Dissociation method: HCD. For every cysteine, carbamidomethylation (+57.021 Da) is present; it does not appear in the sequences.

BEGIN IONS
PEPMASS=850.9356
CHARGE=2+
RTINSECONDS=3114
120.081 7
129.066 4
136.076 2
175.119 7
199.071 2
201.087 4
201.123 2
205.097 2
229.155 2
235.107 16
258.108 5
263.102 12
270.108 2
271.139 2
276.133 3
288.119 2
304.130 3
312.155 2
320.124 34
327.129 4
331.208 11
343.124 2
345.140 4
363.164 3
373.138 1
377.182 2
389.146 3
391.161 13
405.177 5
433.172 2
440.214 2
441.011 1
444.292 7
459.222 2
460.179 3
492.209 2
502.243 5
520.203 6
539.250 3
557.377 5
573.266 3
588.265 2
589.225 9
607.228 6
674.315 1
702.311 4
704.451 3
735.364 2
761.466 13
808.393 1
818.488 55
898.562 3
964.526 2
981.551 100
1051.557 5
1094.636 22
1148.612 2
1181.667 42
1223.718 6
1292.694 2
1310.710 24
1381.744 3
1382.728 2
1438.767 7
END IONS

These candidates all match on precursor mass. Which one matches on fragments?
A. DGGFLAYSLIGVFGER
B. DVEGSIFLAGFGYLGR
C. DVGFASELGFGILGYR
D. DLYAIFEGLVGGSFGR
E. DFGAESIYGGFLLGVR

Choose E, DFGAESIYGGFLLGVR. Matching the b and y ions to the spectrum gives 1 for A, 1 for B, 1 for C, 1 for D and 17 for E.

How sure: confident, 99%
Assignments: 120.081: immonium F, 129.066: int. GA, 136.076: immonium Y, 175.119: y1, 201.087: int. AE, 201.123: int. SI, 205.097: int. FG, 235.107: a2, 258.108: int. GAE, 263.102: b2, 270.108: int. AES-H2O, 276.133: int. FGA, 288.119: int. AES, 320.124: b3, 331.208: y3, 345.140: int. GAES, 363.164: a4, 391.161: b4, 405.177: int. FGAE, 444.292: y4, 492.209: a5, 520.203: b5, 557.377: y5, 589.225: b6-H2O, 702.311: b7-H2O, 704.451: y6, 761.466: y7, 818.488: y8, 964.526: y9-NH3, 981.551: y9, 1094.636: y10, 1181.667: y11, 1292.694: y12-H2O, 1310.710: y12, 1381.744: y13, 1438.767: y14